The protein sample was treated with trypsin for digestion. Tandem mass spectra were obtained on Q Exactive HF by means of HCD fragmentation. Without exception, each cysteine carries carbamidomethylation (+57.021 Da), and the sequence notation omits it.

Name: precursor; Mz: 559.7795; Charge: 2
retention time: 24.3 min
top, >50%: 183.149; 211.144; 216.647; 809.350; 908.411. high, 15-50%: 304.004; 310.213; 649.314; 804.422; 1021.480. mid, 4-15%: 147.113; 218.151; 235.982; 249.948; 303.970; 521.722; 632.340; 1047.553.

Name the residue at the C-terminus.
K, lysine.

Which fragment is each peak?
147.11: y1 | 183.15: a2 | 211.14: b2 | 218.15: y2 | 310.21: b3 | 649.31: y7 | 809.35: y8 | 908.41: y9

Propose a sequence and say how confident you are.
PLVCGGTSEAK
P(correct): 99%
Competing matches: nothing close

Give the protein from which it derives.
Cystatin-B (cst14a.2, A7MCL7), residues 2 to 12.

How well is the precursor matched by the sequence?
m/z (calc) = 559.7792; error = +0.6 ppm.

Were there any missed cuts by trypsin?
Missed sites: 0.

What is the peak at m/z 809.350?
Peak at m/z 809.350, assigned y8: the last 8 residues (CGGTSEAK), charge 1+.